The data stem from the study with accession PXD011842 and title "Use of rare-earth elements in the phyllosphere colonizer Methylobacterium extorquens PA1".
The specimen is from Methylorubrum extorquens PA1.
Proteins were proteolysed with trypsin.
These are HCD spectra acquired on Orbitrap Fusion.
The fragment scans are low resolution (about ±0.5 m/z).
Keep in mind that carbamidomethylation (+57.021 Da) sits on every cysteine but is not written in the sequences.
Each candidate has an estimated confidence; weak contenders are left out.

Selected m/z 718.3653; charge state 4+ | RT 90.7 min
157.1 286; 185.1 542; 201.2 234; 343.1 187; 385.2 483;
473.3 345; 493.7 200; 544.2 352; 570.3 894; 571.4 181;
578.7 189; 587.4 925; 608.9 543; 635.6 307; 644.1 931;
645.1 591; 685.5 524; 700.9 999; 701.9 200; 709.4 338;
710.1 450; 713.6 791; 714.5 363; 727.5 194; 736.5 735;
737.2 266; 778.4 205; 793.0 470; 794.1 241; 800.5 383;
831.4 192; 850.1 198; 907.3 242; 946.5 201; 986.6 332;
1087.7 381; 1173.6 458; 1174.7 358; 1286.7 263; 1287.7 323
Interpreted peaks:
385.2: y_3
685.5: y_6
800.5: y_7
986.6: y_8
493.7: y_8(2+)
1087.7: y_9
608.9: y_10(2+)
1287.7: y_11
907.3: y_16(2+)
185.1: b_2
831.4: b_7
473.3: b_8(2+)
1173.6: b_10
1286.7: b_11
644.1: b_11(2+)
157.1: y_1-H2O or a_2
570.3: y_5 or b_5-NH3
587.4: b_5 or b_10(2+)
1174.7: b_10 13C
Interpretation: IADRMEDNLDLIALAETWDN[Deamidated]GKPIR
Conf.: fairly confident, 95%
Modifications: deamidation on N20; Formula: C124H200N34O42S; Mass error: +1.4 ppm; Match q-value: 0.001; From protein: Aldehyde dehydrogenase (aldA, A0A1S1P1Q5); Observed mass: 2869.432 Da; Order not shown by the fragments: I1-A2, D3-D7, I12-L14, N20-K22, P23-R25